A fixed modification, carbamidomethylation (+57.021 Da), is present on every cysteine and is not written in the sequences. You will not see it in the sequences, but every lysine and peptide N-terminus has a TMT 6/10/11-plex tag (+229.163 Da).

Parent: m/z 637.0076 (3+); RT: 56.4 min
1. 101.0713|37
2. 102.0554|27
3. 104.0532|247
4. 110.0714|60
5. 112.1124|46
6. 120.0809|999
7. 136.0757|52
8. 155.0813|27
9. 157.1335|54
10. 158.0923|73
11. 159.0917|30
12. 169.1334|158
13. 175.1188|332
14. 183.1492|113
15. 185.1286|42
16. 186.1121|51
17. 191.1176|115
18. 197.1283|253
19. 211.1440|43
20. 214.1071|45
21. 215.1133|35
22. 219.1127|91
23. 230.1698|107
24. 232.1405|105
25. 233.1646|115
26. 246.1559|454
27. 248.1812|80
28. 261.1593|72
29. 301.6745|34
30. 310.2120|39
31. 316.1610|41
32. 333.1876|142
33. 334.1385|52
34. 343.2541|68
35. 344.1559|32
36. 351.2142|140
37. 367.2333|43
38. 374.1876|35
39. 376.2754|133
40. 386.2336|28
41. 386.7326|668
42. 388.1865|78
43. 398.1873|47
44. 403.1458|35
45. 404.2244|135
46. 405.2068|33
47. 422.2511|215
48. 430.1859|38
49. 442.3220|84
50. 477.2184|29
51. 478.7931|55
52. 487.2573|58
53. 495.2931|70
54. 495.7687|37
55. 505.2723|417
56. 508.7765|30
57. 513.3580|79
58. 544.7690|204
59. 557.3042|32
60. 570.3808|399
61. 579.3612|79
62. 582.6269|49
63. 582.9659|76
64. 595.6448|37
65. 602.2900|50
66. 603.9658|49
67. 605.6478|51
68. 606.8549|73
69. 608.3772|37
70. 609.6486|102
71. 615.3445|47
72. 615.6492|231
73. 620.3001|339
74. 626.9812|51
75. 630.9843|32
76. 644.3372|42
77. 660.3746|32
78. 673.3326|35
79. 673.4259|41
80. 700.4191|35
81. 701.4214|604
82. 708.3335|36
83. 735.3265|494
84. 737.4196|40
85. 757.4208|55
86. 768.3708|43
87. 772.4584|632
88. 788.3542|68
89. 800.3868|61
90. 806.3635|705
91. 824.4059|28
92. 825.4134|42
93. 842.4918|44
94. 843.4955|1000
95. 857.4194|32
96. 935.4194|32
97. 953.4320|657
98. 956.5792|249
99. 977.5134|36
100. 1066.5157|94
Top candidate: LVAGMAALFADDTATGR, high, 99%
Modifications: only the fixed ones; Precursor mass error: +1.7 ppm; Neutral mass: 1908.001 Da
Fragment annotation:
| m/z | ion |
|---|---|
| 104.0532 | M immonium |
| 120.0809 | F immonium |
| 157.1335 | AL-CO internal |
| 158.0923 | y1-NH3 |
| 175.1188 | y1 |
| 185.1286 | AL internal |
| 191.1176 | FA-CO internal |
| 215.1133 | y2-NH3 |
| 219.1127 | FA internal |
| 230.1698 | tag ion |
| 232.1405 | y2 |
| 233.1646 | LF-CO internal |
| 261.1593 | LF internal |
| 316.1610 | y3-NH3 |
| 333.1876 | y3 |
| 334.1385 | FAD internal |
| 343.2541 | b1 |
| 403.1458 | ADDT internal |
| 404.2244 | y4 |
| 442.3220 | b2 |
| 477.2184 | y9++ |
| 487.2573 | y5-H2O |
| 505.2723 | y5 |
| 513.3580 | b3 |
| 570.3808 | b4 |
| 602.2900 | y6-H2O |
| 620.3001 | y6 |
| 673.4259 | a5 |
| 701.4214 | b5 |
| 735.3265 | y7 |
| 772.4584 | b6 |
| 788.3542 | y8-H2O |
| 806.3635 | y8 |
| 843.4955 | b7 |
| 935.4194 | y9-H2O |
| 953.4320 | y9 |
| 956.5792 | b8 |
| 1066.5157 | y10 |

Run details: Source species: Oceanidesulfovibrio marinus. Sample details: run type: fraction series; strain: CS1; material: cells. Proteins were cut into peptides with trypsin. The mass spectrometer used was Q Exactive Plus, with HCD as the fragmentation method.